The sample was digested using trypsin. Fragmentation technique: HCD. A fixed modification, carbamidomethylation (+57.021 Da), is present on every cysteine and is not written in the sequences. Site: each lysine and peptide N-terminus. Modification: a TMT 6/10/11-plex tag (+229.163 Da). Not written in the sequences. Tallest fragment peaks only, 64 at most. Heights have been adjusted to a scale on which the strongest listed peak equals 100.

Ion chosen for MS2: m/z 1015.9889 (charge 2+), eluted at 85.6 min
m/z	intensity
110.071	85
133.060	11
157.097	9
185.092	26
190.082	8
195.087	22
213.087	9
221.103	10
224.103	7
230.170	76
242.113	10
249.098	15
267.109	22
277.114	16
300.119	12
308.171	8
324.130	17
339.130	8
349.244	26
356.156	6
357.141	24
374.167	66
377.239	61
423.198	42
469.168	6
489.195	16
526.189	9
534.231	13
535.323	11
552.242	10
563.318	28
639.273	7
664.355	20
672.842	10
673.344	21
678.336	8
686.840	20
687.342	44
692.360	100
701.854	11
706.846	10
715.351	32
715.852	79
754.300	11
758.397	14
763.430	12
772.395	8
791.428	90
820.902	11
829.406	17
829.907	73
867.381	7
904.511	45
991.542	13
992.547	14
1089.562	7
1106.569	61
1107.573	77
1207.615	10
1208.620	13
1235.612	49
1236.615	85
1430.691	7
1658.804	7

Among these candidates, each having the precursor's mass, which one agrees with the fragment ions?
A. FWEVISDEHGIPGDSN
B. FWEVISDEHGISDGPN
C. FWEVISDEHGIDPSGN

Chosen: C (FWEVISDEHGIDPSGN). Matched fragment ions of the b and y series: 12 for A, 12 for B and 16 for C.

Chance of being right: 99%
Peak identities: {"692.360": "b3", "791.428": "b4", "110.071": "imm(H)", "1107.573": "b7 isotope", "230.170": "intact tag", "374.167": "y4", "377.239": "b1", "1106.569": "b7", "1235.612": "b8", "904.511": "b5", "423.198": "int. HGID", "715.351": "b10^2", "563.318": "b2", "349.244": "a1", "185.092": "int. PS", "357.141": "y4-NH3", "267.109": "int. EH", "195.087": "int. HG", "686.840": "b9^2", "829.406": "b12^2", "324.130": "int. EHG", "277.114": "y3", "489.195": "y5", "249.098": "int. EH-H2O", "992.547": "b6 isotope", "991.542": "b6", "1208.620": "a8 isotope", "300.119": "int. DPS", "763.430": "a4", "535.323": "a2", "133.060": "y1", "242.113": "int. PSG", "1207.615": "a8", "213.087": "int. DP", "157.097": "int. PS-CO", "308.171": "int. HGI", "190.082": "y2", "224.103": "int. PSG-H2O", "469.168": "int. SDEH", "356.156": "y4-H2O"}